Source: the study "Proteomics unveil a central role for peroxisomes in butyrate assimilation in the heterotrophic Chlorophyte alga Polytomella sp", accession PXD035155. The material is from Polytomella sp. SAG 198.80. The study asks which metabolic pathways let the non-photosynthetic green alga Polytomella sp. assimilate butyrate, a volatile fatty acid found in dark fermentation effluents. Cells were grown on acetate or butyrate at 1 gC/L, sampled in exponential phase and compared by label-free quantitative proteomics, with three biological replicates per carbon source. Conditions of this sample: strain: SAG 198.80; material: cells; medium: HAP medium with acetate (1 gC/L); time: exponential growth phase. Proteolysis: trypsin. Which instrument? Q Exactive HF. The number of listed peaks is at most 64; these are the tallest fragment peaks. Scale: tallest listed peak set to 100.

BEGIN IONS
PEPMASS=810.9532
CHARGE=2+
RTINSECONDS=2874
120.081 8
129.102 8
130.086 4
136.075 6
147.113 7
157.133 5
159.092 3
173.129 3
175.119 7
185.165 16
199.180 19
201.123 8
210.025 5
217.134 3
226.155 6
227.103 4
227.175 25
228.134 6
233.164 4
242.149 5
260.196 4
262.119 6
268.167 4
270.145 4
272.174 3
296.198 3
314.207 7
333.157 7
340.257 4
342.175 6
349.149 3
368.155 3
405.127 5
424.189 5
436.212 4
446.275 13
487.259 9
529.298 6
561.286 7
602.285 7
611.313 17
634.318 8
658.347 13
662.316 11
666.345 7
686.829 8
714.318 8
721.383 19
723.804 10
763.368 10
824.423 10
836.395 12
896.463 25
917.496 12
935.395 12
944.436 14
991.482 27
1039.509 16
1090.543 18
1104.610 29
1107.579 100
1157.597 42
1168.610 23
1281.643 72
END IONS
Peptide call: LLLSSPNSSYLWIK
Estimated confidence: 90%
Formula: C77H121N17O21 | Calculated mass: 1619.8923 Da | Precursor mass error: -0.3 ppm | From protein: Suppressor of forked domain-containing protein (PPAR00522_LOCUS9007, A0A7S0UYL4) | Protein positions: 232-245
Peak assignments: [(129.102, "y1-H2O"), (130.086, "y1-NH3"), (136.075, "imm Y"), (147.113, "y1"), (159.092, "imm W"), (199.180, "a2"), (227.175, "b2"), (260.196, "y2"), (296.198, "internal LLS-H2O"), (314.207, "internal LLS"), (340.257, "b3"), (446.275, "y3"), (662.316, "internal PNSSYL"), (1090.543, "y9-NH3"), (1107.579, "y9"), (1281.643, "y11")]